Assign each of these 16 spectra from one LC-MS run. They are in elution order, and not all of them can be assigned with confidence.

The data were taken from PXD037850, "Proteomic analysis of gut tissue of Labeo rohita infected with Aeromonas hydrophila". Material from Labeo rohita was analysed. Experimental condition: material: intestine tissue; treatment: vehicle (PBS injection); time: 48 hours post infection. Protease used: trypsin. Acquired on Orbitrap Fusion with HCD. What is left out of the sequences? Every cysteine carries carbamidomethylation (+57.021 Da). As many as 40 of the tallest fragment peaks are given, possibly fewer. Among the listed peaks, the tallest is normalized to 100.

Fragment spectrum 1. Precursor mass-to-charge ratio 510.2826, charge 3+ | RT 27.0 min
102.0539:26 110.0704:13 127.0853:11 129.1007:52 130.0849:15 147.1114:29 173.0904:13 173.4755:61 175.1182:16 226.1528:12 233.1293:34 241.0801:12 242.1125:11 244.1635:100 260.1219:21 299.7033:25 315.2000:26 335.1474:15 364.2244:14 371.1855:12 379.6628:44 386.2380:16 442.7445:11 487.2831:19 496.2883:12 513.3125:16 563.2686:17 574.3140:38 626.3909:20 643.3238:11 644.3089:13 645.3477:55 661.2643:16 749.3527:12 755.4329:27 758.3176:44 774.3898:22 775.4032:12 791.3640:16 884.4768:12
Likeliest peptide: KRVELEEASTAAPK
Confidence: very strong, 99%
Chemical formula: C65H113N19O23
Neutral mass: 1527.826 Da
Interpreted peaks:
102.0539 26 imm E
110.0704 13 ?
127.0853 11 ?
129.1007 52 y1-H2O
130.0849 15 y1-NH3
147.1114 29 y1
173.0904 13 internal TA
173.4755 61 ?
175.1182 16 ?
226.1528 12 y2-H2O
233.1293 34 ?
241.0801 12 ?
242.1125 11 internal AST-H2O
244.1635 100 y2
260.1219 21 internal AST
299.7033 25 ?
315.2000 26 y3
335.1474 15 ?
364.2244 14 ?
371.1855 12 ?
379.6628 44 ?
386.2380 16 y4
442.7445 11 b7++
487.2831 19 y5
496.2883 12 b4-NH3
513.3125 16 b4
563.2686 17 ?
574.3140 38 y6
626.3909 20 b5
643.3238 11 ?
644.3089 13 ?
645.3477 55 y7
661.2643 16 ?
749.3527 12 ?
755.4329 27 b6
758.3176 44 ?
774.3898 22 y8
775.4032 12 ?
791.3640 16 ?
884.4768 12 b7

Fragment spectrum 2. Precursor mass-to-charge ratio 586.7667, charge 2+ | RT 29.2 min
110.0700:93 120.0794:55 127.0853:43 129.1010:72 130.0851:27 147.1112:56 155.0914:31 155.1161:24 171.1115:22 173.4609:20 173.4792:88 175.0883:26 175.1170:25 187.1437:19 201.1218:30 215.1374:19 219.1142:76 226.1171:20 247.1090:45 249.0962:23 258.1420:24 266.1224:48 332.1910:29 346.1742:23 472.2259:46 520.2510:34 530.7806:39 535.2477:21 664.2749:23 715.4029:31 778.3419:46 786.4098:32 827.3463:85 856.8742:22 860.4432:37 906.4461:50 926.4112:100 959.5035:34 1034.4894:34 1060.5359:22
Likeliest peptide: M(ox)VVYEEGSSR
Confidence: strong, 90%
Chemical formula: C48H77N13O19S
Neutral mass: 1171.519 Da
Interpreted peaks:
110.0700 93 ?
120.0794 55 ?
127.0853 43 ?
129.1010 72 ?
130.0851 27 ?
147.1112 56 ?
155.0914 31 ?
155.1161 24 ?
171.1115 22 ?
173.4609 20 ?
173.4792 88 ?
175.0883 26 ?
175.1170 25 y1
187.1437 19 ?
201.1218 30 ?
215.1374 19 ?
219.1142 76 a2
226.1171 20 ?
247.1090 45 b2
249.0962 23 ?
258.1420 24 ?
266.1224 48 ?
332.1910 29 ?
346.1742 23 b3
472.2259 46 ?
520.2510 34 ?
530.7806 39 ?
535.2477 21 y5
664.2749 23 ?
715.4029 31 ?
778.3419 46 ?
786.4098 32 ?
827.3463 85 y7
856.8742 22 ?
860.4432 37 ?
906.4461 50 ?
926.4112 100 y8
959.5035 34 ?
1034.4894 34 ?
1060.5359 22 ?

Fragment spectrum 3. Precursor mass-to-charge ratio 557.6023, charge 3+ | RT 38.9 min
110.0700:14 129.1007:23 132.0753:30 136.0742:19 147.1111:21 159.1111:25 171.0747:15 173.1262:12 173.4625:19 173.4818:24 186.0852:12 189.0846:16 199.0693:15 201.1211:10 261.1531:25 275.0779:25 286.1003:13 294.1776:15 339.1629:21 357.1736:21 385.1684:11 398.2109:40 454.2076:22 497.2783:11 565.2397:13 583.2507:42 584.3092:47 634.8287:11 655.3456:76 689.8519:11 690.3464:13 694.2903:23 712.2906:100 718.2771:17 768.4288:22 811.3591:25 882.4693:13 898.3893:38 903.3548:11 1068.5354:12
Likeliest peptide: NCQSLDANLASVHNK
Confidence: very strong, 99%
Chemical formula: C67H111N23O25S
Neutral mass: 1669.785 Da
Interpreted peaks:
110.0700 14 imm H
129.1007 23 y1-H2O
132.0753 30 ?
136.0742 19 ?
147.1111 21 y1
159.1111 25 ?
171.0747 15 ?
173.1262 12 ?
173.4625 19 ?
173.4818 24 ?
186.0852 12 ?
189.0846 16 ?
199.0693 15 ?
201.1211 10 ?
261.1531 25 y2
275.0779 25 b2
286.1003 13 ?
294.1776 15 ?
339.1629 21 ?
357.1736 21 ?
385.1684 11 ?
398.2109 40 y3
454.2076 22 ?
497.2783 11 y4
565.2397 13 ?
583.2507 42 ?
584.3092 47 y5
634.8287 11 y12++
655.3456 76 y6
689.8519 11 y13-H2O++
690.3464 13 y13-NH3++
694.2903 23 ?
712.2906 100 ?
718.2771 17 b6
768.4288 22 y7
811.3591 25 ?
882.4693 13 y8
898.3893 38 ?
903.3548 11 b8
1068.5354 12 y10
Likely interfering peptide: ESSVEECFK [z=2] - 294.1776: y2, 454.2076: y3, 583.2507: y4, 712.2906: y5, 811.3591: y6, 898.3893: y7

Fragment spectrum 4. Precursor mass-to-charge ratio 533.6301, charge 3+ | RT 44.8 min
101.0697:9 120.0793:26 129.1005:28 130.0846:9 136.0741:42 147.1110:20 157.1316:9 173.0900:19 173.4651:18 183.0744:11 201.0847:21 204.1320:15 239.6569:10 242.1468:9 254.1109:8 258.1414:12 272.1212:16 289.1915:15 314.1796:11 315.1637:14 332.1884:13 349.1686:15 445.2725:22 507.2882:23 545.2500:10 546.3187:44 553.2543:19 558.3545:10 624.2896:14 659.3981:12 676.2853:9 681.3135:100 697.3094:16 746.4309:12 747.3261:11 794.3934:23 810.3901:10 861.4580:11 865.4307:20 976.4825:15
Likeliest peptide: QAKPVVDDSLTLQGK
Confidence: very strong, 99%
Chemical formula: C69H119N19O24
Neutral mass: 1597.868 Da
Interpreted peaks:
101.0697 9 a1
120.0793 26 ?
129.1005 28 y1-H2O
130.0846 9 y1-NH3
136.0741 42 ?
147.1110 20 y1
157.1316 9 ?
173.0900 19 ?
173.4651 18 ?
183.0744 11 b2-NH3
201.0847 21 ?
204.1320 15 y2
239.6569 10 ?
242.1468 9 ?
254.1109 8 ?
258.1414 12 ?
272.1212 16 ?
289.1915 15 ?
314.1796 11 y3-H2O
315.1637 14 y3-NH3
332.1884 13 y3
349.1686 15 ?
445.2725 22 y4
507.2882 23 b5-NH3
545.2500 10 ?
546.3187 44 y5
553.2543 19 ?
558.3545 10 ?
624.2896 14 ?
659.3981 12 y6
676.2853 9 ?
681.3135 100 ?
697.3094 16 ?
746.4309 12 y7
747.3261 11 ?
794.3934 23 ?
810.3901 10 ?
861.4580 11 y8
865.4307 20 ?
976.4825 15 y9
Likely interfering peptide: EAALGAGFSDK [z=2] - 201.0847: b2, 272.1212: b3, 349.1686: y3, 553.2543: y5, 624.2896: y6, 681.3135: y7, 794.3934: y8, 865.4307: y9

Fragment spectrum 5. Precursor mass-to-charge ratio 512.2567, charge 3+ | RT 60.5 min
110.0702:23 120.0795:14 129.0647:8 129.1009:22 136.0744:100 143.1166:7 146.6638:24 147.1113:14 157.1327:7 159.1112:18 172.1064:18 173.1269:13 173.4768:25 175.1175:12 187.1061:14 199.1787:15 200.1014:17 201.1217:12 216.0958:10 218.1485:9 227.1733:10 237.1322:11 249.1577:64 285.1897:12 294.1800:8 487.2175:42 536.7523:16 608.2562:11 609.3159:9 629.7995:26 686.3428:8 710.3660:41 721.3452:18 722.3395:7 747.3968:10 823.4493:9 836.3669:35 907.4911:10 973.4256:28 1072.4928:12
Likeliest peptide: YISVVHDLCCIR
Confidence: very strong, 99%
Chemical formula: C66H107N19O19S2
Protein's organism: Labeo rohita
Neutral mass: 1533.748 Da
Interpreted peaks:
110.0702 23 imm H
120.0795 14 ?
129.0647 8 ?
129.1009 22 ?
136.0744 100 imm Y
143.1166 7 ?
146.6638 24 ?
147.1113 14 ?
157.1327 7 ?
159.1112 18 internal SV-CO
172.1064 18 ?
173.1269 13 internal IS-CO
173.4768 25 ?
175.1175 12 y1
187.1061 14 internal SV
199.1787 15 ?
200.1014 17 ?
201.1217 12 internal IS
216.0958 10 ?
218.1485 9 ?
227.1733 10 ?
237.1322 11 internal VH
249.1577 64 a2
285.1897 12 ?
294.1800 8 ?
487.2175 42 y7++
536.7523 16 y8++
608.2562 11 y4
609.3159 9 ?
629.7995 26 y10++
686.3428 8 y11++
710.3660 41 ?
721.3452 18 y5
722.3395 7 ?
747.3968 10 ?
823.4493 9 ?
836.3669 35 y6
907.4911 10 ?
973.4256 28 y7
1072.4928 12 y8

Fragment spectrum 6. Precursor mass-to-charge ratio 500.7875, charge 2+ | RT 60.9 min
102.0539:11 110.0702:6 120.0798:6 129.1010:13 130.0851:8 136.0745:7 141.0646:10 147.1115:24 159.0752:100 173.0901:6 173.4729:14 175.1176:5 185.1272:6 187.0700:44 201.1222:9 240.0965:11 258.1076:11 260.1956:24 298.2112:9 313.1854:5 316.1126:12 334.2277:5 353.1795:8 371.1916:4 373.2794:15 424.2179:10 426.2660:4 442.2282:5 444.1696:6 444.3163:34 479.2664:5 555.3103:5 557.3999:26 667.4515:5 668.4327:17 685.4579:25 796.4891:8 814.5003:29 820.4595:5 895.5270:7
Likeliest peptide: DAEQIALLK
Confidence: very strong, 99%
Chemical formula: C44H77N11O15
Protein's organism: Labeo rohita
Neutral mass: 999.560 Da
Interpreted peaks:
102.0539 11 imm E
110.0702 6 ?
120.0798 6 ?
129.1010 13 y1-H2O
130.0851 8 y1-NH3
136.0745 7 ?
141.0646 10 ?
147.1115 24 y1
159.0752 100 a2
173.0901 6 ?
173.4729 14 ?
175.1176 5 ?
185.1272 6 internal IA
187.0700 44 b2
201.1222 9 ?
240.0965 11 internal EQ-H2O
258.1076 11 internal EQ
260.1956 24 y2
298.2112 9 internal IAL
313.1854 5 internal QIA
316.1126 12 b3
334.2277 5 ?
353.1795 8 internal EQI-H2O
371.1916 4 internal EQI
373.2794 15 y3
424.2179 10 ?
426.2660 4 internal QIAL
442.2282 5 internal AEQI
444.1696 6 b4
444.3163 34 y4
479.2664 5 ?
555.3103 5 ?
557.3999 26 y5
667.4515 5 ?
668.4327 17 y6-NH3
685.4579 25 y6
796.4891 8 y7-H2O
814.5003 29 y7
820.4595 5 ?
895.5270 7 ?

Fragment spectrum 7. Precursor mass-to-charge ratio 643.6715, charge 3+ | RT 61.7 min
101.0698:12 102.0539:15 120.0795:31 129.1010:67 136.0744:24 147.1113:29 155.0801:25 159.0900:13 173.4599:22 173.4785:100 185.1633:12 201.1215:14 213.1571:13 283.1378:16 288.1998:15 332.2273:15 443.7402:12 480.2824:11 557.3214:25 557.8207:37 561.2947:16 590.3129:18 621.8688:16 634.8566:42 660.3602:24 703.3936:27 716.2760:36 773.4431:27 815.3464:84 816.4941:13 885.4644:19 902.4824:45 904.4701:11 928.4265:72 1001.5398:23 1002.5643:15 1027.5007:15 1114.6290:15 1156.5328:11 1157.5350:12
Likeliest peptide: EERGDEVLVELVDNGKK
Confidence: very strong, 99%
Chemical formula: C81H137N23O31
Protein's organism: Labeo rohita
Neutral mass: 1927.993 Da
Interpreted peaks:
101.0698 12 ?
102.0539 15 a1
120.0795 31 ?
129.1010 67 y1-H2O
136.0744 24 ?
147.1113 29 y1
155.0801 25 ?
159.0900 13 ?
173.4599 22 ?
173.4785 100 ?
185.1633 12 internal VL-CO
201.1215 14 ?
213.1571 13 internal VL
283.1378 16 ?
288.1998 15 ?
332.2273 15 y3
443.7402 12 ?
480.2824 11 ?
557.3214 25 ?
557.8207 37 y10++
561.2947 16 y5
590.3129 18 ?
621.8688 16 ?
634.8566 42 ?
660.3602 24 y6
703.3936 27 ?
716.2760 36 b6
773.4431 27 y7
815.3464 84 b7
816.4941 13 ?
885.4644 19 y8-NH3
902.4824 45 y8
904.4701 11 ?
928.4265 72 b8
1001.5398 23 y9
1002.5643 15 ?
1027.5007 15 b9
1114.6290 15 y10
1156.5328 11 b10
1157.5350 12 b10 isotope

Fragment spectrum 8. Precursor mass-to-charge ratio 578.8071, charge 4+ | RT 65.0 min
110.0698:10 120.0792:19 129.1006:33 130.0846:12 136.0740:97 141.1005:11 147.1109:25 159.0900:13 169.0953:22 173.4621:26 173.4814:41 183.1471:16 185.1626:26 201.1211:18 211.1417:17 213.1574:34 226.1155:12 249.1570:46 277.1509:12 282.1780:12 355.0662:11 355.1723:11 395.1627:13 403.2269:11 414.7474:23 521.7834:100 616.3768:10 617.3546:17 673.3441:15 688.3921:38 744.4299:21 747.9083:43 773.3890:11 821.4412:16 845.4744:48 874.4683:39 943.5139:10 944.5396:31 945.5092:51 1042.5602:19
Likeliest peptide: YLEQHFPQLNVDSRPEVLK
Confidence: strong, 90%
Chemical formula: C105H162N28O31
Neutral mass: 2311.199 Da
Interpreted peaks:
110.0698 10 imm H
120.0792 19 imm F
129.1006 33 y1-H2O
130.0846 12 y1-NH3
136.0740 97 imm Y
141.1005 11 ?
147.1109 25 y1
159.0900 13 ?
169.0953 22 ?
173.4621 26 ?
173.4814 41 ?
183.1471 16 ?
185.1626 26 ?
201.1211 18 ?
211.1417 17 ?
213.1574 34 ?
226.1155 12 ?
249.1570 46 a2
277.1509 12 b2
282.1780 12 ?
355.0662 11 ?
355.1723 11 ?
395.1627 13 internal EQH
403.2269 11 ?
414.7474 23 y7++
521.7834 100 ?
616.3768 10 ?
617.3546 17 ?
673.3441 15 ?
688.3921 38 ?
744.4299 21 ?
747.9083 43 y13++
773.3890 11 ?
821.4412 16 y14++
845.4744 48 ?
874.4683 39 ?
943.5139 10 y8
944.5396 31 ?
945.5092 51 ?
1042.5602 19 ?
Likely interfering peptide: IPAWATIAANK [z=2] - 211.1417: b2, 282.1780: b3, 403.2269: y4, 617.3546: y6, 688.3921: y7, 874.4683: y8, 945.5092: y9, 1042.5602: y10

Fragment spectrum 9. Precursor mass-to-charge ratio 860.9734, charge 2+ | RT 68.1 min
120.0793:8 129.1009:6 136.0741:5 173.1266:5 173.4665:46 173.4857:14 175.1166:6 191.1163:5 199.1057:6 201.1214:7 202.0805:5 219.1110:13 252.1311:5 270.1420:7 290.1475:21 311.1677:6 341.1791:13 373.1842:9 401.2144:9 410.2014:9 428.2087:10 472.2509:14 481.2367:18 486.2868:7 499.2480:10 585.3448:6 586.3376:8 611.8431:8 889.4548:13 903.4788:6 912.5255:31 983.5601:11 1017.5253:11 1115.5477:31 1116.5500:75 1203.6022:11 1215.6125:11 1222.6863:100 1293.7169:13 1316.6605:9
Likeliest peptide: ASPTAAPAAAPMVVPLTR
Confidence: strong, 90%
Chemical formula: C76H129N21O22S
Protein's organism: Labeo rohita
Neutral mass: 1719.932 Da
Interpreted peaks:
120.0793 8 ?
129.1009 6 ?
136.0741 5 ?
173.1266 5 ?
173.4665 46 ?
173.4857 14 ?
175.1166 6 y1
191.1163 5 ?
199.1057 6 ?
201.1214 7 ?
202.0805 5 ?
219.1110 13 ?
252.1311 5 internal PTA-H2O
270.1420 7 internal PTA
290.1475 21 ?
311.1677 6 internal AAPA
341.1791 13 internal PTAA
373.1842 9 ?
401.2144 9 ?
410.2014 9 b5-H2O
428.2087 10 b5
472.2509 14 ?
481.2367 18 b6-H2O
486.2868 7 ?
499.2480 10 b6
585.3448 6 ?
586.3376 8 ?
611.8431 8 y12++
889.4548 13 ?
903.4788 6 ?
912.5255 31 y8
983.5601 11 y9
1017.5253 11 ?
1115.5477 31 ?
1116.5500 75 ?
1203.6022 11 ?
1215.6125 11 ?
1222.6863 100 y12
1293.7169 13 y13
1316.6605 9 ?

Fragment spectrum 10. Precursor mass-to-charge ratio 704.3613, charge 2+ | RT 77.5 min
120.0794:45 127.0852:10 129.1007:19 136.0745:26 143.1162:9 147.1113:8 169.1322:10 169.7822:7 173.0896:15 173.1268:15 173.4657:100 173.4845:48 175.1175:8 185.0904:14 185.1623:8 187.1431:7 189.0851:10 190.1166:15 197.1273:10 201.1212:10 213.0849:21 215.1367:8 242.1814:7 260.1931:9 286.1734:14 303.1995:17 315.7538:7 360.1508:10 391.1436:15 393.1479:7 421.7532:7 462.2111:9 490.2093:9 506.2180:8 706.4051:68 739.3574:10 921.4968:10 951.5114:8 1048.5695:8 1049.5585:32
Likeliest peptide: DPFPVIYVDSQK
Confidence: strong, 90%
Chemical formula: C66H98N14O20
Neutral mass: 1406.708 Da
Interpreted peaks:
120.0794 45 imm F
127.0852 10 ?
129.1007 19 y1-H2O
136.0745 26 imm Y
143.1162 9 ?
147.1113 8 y1
169.1322 10 ?
169.7822 7 ?
173.0896 15 ?
173.1268 15 ?
173.4657 100 ?
173.4845 48 ?
175.1175 8 ?
185.0904 14 a2
185.1623 8 ?
187.1431 7 ?
189.0851 10 ?
190.1166 15 ?
197.1273 10 ?
201.1212 10 ?
213.0849 21 b2
215.1367 8 ?
242.1814 7 ?
260.1931 9 ?
286.1734 14 ?
303.1995 17 ?
315.7538 7 ?
360.1508 10 b3
391.1436 15 ?
393.1479 7 ?
421.7532 7 ?
462.2111 9 ?
490.2093 9 ?
506.2180 8 ?
706.4051 68 ?
739.3574 10 y6
921.4968 10 ?
951.5114 8 y8
1048.5695 8 y9
1049.5585 32 ?

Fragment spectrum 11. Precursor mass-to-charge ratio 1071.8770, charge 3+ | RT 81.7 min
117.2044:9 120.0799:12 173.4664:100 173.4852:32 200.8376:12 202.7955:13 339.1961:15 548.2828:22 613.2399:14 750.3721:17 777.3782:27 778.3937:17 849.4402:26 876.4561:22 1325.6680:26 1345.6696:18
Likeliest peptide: LSHSPEVVLTDFPIQDSGQSSLVTQCLQK
Confidence: weak, 60%
Neutral mass: 3212.609 Da
Interpreted peaks:
117.2044 9 ?
120.0799 12 imm F
173.4664 100 ?
173.4852 32 ?
200.8376 12 ?
202.7955 13 ?
339.1961 15 ?
548.2828 22 y4
613.2399 14 ?
750.3721 17 b7
777.3782 27 ?
778.3937 17 ?
849.4402 26 b8
876.4561 22 y7
1325.6680 26 b12
1345.6696 18 ?

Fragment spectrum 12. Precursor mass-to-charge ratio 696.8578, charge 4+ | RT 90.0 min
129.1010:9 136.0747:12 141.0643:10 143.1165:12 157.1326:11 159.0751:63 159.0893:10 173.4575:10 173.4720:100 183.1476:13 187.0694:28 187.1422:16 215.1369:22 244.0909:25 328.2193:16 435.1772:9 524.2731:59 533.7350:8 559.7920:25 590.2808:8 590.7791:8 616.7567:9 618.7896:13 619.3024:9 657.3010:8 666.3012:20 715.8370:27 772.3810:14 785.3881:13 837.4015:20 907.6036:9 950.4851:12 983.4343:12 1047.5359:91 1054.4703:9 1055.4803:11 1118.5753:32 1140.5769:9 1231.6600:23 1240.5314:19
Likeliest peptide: DAGLSDHLSGSEAVTLLAPLNDAFKDK
Confidence: strong, 90%
Chemical formula: C121H194N32O43
Neutral mass: 2783.402 Da
Interpreted peaks:
129.1010 9 y1-H2O
136.0747 12 ?
141.0643 10 ?
143.1165 12 ?
157.1326 11 ?
159.0751 63 a2
159.0893 10 ?
173.4575 10 ?
173.4720 100 ?
183.1476 13 ?
187.0694 28 b2
187.1422 16 internal TL-CO
215.1369 22 internal TL
244.0909 25 b3
328.2193 16 internal TLL
435.1772 9 ?
524.2731 59 y9++
533.7350 8 ?
559.7920 25 y10++
590.2808 8 ?
590.7791 8 ?
616.7567 9 ?
618.7896 13 ?
619.3024 9 ?
657.3010 8 ?
666.3012 20 ?
715.8370 27 ?
772.3810 14 ?
785.3881 13 ?
837.4015 20 y7
907.6036 9 ?
950.4851 12 y8
983.4343 12 ?
1047.5359 91 y9
1054.4703 9 ?
1055.4803 11 ?
1118.5753 32 y10
1140.5769 9 ?
1231.6600 23 y11
1240.5314 19 b13

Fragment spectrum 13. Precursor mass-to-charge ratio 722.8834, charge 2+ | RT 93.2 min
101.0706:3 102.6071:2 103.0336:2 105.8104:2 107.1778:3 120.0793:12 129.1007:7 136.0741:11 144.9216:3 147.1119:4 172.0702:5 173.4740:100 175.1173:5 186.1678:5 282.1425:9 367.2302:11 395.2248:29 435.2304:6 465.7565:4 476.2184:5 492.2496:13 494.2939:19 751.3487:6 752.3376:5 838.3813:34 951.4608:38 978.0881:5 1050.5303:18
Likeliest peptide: (pyro)-QAVIVLSCVGPYR
Confidence: very strong, 99%
Chemical formula: C65H105N17O18S
Protein's organism: Labeo rohita
Neutral mass: 1443.752 Da
Interpreted peaks:
101.0706 3 imm Q
102.6071 2 ?
103.0336 2 ?
105.8104 2 ?
107.1778 3 ?
120.0793 12 ?
129.1007 7 ?
136.0741 11 imm Y
144.9216 3 ?
147.1119 4 ?
172.0702 5 ?
173.4740 100 ?
175.1173 5 y1
186.1678 5 ?
282.1425 9 b3
367.2302 11 a4
395.2248 29 b4
435.2304 6 y3
465.7565 4 ?
476.2184 5 ?
492.2496 13 y4
494.2939 19 b5
751.3487 6 y6
752.3376 5 ?
838.3813 34 y7
951.4608 38 y8
978.0881 5 ?
1050.5303 18 y9

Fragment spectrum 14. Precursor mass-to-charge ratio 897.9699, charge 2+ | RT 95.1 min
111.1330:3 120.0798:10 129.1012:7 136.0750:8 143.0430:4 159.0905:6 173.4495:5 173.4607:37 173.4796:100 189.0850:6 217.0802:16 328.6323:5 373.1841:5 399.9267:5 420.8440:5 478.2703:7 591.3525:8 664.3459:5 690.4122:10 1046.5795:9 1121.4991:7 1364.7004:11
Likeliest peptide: SELTGNFENLVLAM(ox)LK
Confidence: strong, 90%
Chemical formula: C79H131N19O26S
Neutral mass: 1793.925 Da
Interpreted peaks:
111.1330 3 ?
120.0798 10 imm F
129.1012 7 y1-H2O
136.0750 8 ?
143.0430 4 ?
159.0905 6 ?
173.4495 5 ?
173.4607 37 ?
173.4796 100 ?
189.0850 6 a2
217.0802 16 b2
328.6323 5 ?
373.1841 5 ?
399.9267 5 ?
420.8440 5 ?
478.2703 7 y4
591.3525 8 y5
664.3459 5 ?
690.4122 10 y6
1046.5795 9 y9
1121.4991 7 ?
1364.7004 11 y12

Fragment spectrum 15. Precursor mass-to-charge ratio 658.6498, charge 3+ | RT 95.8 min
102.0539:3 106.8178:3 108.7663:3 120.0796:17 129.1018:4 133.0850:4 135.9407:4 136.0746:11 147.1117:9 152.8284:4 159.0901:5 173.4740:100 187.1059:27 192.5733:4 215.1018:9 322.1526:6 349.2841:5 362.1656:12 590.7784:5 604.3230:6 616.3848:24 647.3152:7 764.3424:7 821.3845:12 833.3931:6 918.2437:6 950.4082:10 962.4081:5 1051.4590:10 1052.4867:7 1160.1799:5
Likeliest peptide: DVFVWYLTEGCESQIK
Confidence: very strong, 99%
Chemical formula: C90H132N20O28S
Protein's organism: Labeo rohita
Neutral mass: 1972.928 Da
Interpreted peaks:
102.0539 3 imm E
106.8178 3 ?
108.7663 3 ?
120.0796 17 imm F
129.1018 4 y1-H2O
133.0850 4 ?
135.9407 4 ?
136.0746 11 imm Y
147.1117 9 y1
152.8284 4 ?
159.0901 5 imm W
173.4740 100 ?
187.1059 27 a2
192.5733 4 ?
215.1018 9 b2
322.1526 6 ?
349.2841 5 ?
362.1656 12 b3
590.7784 5 ?
604.3230 6 y5
616.3848 24 ?
647.3152 7 b5
764.3424 7 y6
821.3845 12 y7
833.3931 6 ?
918.2437 6 ?
950.4082 10 y8
962.4081 5 ?
1051.4590 10 y9
1052.4867 7 ?
1160.1799 5 ?

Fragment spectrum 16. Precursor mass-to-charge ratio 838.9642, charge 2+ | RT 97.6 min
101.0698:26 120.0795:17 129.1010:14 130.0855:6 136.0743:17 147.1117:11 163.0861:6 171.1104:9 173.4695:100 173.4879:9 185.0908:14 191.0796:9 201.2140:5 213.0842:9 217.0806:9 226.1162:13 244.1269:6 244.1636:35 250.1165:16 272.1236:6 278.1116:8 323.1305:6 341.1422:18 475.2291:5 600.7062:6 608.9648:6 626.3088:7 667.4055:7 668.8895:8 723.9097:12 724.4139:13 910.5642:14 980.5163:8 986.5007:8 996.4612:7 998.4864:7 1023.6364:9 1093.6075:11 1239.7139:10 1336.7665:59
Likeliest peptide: DPQPSELAQLVAALPK
Confidence: strong, 90%
Chemical formula: C75H125N19O24
Protein's organism: Labeo rohita
Neutral mass: 1675.914 Da
Interpreted peaks:
101.0698 26 imm Q
120.0795 17 ?
129.1010 14 y1-H2O
130.0855 6 y1-NH3
136.0743 17 ?
147.1117 11 y1
163.0861 6 ?
171.1104 9 ?
173.4695 100 ?
173.4879 9 ?
185.0908 14 a2
191.0796 9 ?
201.2140 5 ?
213.0842 9 b2
217.0806 9 ?
226.1162 13 ?
244.1269 6 ?
244.1636 35 y2
250.1165 16 ?
272.1236 6 ?
278.1116 8 ?
323.1305 6 b3-H2O
341.1422 18 b3
475.2291 5 ?
600.7062 6 ?
608.9648 6 ?
626.3088 7 internal PSELAQ
667.4055 7 ?
668.8895 8 y13++
723.9097 12 y14-H2O++
724.4139 13 y14-NH3++
910.5642 14 y9
980.5163 8 ?
986.5007 8 ?
996.4612 7 ?
998.4864 7 ?
1023.6364 9 y10
1093.6075 11 ?
1239.7139 10 y12
1336.7665 59 y13